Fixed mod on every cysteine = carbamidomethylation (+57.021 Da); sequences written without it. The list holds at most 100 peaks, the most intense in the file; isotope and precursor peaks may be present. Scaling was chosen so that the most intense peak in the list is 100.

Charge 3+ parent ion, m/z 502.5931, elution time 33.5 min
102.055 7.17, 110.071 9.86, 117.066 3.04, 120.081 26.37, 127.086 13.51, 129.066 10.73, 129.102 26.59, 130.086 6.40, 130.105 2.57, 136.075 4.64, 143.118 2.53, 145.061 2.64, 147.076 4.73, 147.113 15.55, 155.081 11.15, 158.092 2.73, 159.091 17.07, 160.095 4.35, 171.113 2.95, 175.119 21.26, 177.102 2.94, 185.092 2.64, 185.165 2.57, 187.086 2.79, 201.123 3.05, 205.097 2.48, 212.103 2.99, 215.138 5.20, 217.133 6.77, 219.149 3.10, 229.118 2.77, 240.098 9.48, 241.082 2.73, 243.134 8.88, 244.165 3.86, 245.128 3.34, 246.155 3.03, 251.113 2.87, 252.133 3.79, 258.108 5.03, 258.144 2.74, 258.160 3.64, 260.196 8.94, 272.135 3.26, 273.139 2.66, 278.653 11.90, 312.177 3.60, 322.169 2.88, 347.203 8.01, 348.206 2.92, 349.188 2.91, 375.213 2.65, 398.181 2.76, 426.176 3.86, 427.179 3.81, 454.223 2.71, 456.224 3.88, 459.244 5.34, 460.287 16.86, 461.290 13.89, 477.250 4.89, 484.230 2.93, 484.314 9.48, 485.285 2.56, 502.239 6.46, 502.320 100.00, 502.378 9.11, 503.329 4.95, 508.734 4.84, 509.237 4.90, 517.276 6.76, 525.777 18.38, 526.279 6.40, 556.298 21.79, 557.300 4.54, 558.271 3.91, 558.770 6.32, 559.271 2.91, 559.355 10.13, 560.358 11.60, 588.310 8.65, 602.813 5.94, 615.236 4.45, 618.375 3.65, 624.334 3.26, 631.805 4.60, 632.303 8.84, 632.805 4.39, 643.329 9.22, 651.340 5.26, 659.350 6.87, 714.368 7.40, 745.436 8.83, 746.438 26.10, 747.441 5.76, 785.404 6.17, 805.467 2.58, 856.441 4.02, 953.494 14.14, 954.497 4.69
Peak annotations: {"175.119": "y1", "312.177": "y2", "459.244": "y3", "556.298": "y4", "278.653": "y4++", "643.329": "y5", "322.169": "y5++", "714.368": "y6", "785.404": "y7", "856.441": "y8", "953.494": "y9", "477.250": "y9++", "525.777": "y10++", "602.813": "y12++", "651.340": "y13++", "205.097": "b2", "456.224": "b5", "158.092": "y1-NH3", "187.086": "b2-H2O", "177.102": "a2", "252.133": "internal-GPP", "349.188": "internal-PPGP", "517.276": "internal-PPGPPA", "110.071": "H immonium", "120.081": "F immonium", "526.279": "y10++ M+1", "557.300": "y4 M+1", "954.497": "y9 M+1"}
Possible identities: {"FGPPGPPAAASPFHR": "99%"}
Chemical formula: C71H100N20O17
Share of listed intensity explained: 29%
Bonds covered: 12 of 14
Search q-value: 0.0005
Neutral mass: 1504.757 Da
Peptide ends: one end was not made by the enzyme

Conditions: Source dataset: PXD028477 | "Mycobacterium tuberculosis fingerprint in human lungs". Species listed for the study: Homo sapiens and Mycobacterium tuberculosis H37Rv. Sample details: material: exhaled breath condensate; extract: total protein, trypsin digest. The peptides come from proteins digested with trypsin. The experiment used Q Exactive HF-X as its mass spectrometer.